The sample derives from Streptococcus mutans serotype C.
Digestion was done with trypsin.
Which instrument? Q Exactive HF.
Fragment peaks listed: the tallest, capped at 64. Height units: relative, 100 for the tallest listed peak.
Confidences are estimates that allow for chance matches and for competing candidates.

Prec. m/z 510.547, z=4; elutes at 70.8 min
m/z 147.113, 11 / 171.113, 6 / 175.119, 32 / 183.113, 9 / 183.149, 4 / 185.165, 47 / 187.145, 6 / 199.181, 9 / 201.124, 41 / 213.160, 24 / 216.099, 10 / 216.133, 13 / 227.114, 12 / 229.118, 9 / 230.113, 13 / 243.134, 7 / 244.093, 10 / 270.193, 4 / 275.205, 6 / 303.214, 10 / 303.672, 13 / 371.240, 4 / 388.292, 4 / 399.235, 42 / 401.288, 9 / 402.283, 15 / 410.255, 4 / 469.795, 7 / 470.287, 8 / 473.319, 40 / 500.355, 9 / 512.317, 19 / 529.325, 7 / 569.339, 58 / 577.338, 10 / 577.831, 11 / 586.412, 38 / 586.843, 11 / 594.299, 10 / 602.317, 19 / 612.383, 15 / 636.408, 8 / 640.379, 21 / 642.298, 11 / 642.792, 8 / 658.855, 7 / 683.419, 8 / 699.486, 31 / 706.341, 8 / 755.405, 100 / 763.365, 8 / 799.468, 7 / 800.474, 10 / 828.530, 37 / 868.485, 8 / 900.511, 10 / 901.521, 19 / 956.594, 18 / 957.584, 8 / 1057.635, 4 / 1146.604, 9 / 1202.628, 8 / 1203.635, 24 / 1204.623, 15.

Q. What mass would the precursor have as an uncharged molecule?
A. Result 2038.159 Da; calc: (m/z − 1.00728) × 4.

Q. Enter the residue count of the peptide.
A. The peptide has 18 residues.

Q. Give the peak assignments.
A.
755.41: b7
569.34: b5
399.24: b3
201.12: internal DL-CO
473.32: y4
828.53: y7
175.12: y1
699.49: y6
640.38: b6
512.32: b4
956.59: y8
402.28: y3
612.38: a6
230.11: internal TQ
577.83: y10-NH3 2+
244.09: internal GAD
303.21: y2
577.34: y10-H2O 2+
216.10: internal NT
229.12: internal DL
470.29: y8-NH3 2+
868.49: b8
529.33: y9 2+
243.13: internal LE
469.80: y8-H2O 2+
171.11: internal LG
270.19: b2
371.24: a3
1057.64: y9

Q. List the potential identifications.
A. RLELGADLNTQELLAVKR (0.99)

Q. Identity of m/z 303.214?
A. For m/z 303.214, the assignment is y2: the last 2 residues (KR), charge 1+.

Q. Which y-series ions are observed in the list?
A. y1, y2, y3, y4, y6, y7, y8 and y9.

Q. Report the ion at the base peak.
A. At m/z 755.405: b7, corresponding to the first 7 residues (RLELGAD), charge 1+.

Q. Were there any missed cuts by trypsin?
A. After R1 and K17; 2 in total.